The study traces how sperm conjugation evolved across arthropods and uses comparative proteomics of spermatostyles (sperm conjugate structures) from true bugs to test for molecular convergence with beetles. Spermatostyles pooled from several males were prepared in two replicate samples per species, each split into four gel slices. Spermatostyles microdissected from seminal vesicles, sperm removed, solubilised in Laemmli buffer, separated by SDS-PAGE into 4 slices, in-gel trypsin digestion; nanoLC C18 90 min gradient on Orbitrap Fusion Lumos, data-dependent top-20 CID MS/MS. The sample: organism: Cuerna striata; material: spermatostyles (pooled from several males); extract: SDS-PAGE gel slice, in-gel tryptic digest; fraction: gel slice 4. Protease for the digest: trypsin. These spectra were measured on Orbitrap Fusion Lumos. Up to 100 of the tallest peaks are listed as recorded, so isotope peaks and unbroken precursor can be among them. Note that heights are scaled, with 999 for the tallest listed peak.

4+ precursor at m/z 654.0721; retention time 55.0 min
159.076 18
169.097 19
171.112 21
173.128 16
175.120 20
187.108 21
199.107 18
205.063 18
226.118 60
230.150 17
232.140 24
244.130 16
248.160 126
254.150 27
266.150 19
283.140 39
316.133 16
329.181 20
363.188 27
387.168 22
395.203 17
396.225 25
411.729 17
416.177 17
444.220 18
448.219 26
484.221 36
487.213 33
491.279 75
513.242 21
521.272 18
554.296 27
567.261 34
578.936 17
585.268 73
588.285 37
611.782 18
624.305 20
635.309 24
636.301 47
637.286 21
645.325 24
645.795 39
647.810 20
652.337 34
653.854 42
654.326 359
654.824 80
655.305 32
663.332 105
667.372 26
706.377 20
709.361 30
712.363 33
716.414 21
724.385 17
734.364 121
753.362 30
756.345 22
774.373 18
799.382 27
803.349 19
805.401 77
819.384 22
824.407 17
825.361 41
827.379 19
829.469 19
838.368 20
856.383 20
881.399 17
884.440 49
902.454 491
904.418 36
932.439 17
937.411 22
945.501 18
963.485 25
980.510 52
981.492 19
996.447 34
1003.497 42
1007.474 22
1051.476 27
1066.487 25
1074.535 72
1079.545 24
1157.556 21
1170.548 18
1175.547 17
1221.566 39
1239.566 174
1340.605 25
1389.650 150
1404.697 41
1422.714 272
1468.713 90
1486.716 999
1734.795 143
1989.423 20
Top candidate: ASLGPQLGAQGM[Oxidation]PPAM[Oxidation]ATPAAGDKDTK
Est. probability: 65%
Next best: ASIGPQLGAQGM[Oxidation]PPAM[Oxidation]ATPAAGDKDTK, probability 35%
Leucine and isoleucine cannot be told apart here.
Annotated peaks (best match):
1486.72: y15
902.45: y9
1422.71: y15-CH4SO
1389.65: y14
248.16: y2
734.36: y7
663.33: y6
1468.71: y15-H2O
805.40: y8
491.28: y4
585.27: int. PPAM[Oxidation]AT
1074.54: y11
226.12: int. PQ
980.51: b11
884.44: y9-H2O
1003.50: y10
1221.57: y12
283.14: int. GPQ
588.29: y5-H2O
484.22: int. PPAM[Oxidation]A
554.30: b6
363.19: y3
254.15: b3-H2O
667.37: b7
963.49: b11-NH3
396.23: int. LGPQ
645.33: y6-H2O
387.17: int. PAM[Oxidation]A
171.11: int. LG
706.38: b8-H2O
329.18: b4
266.15: int. PPA
169.10: int. PA
199.11: int. TP
159.08: b2
205.06: int. GM[Oxidation]
230.15: y2-H2O
724.39: b8
416.18: int. GDKD
316.13: int. PAM[Oxidation]
244.13: int. DK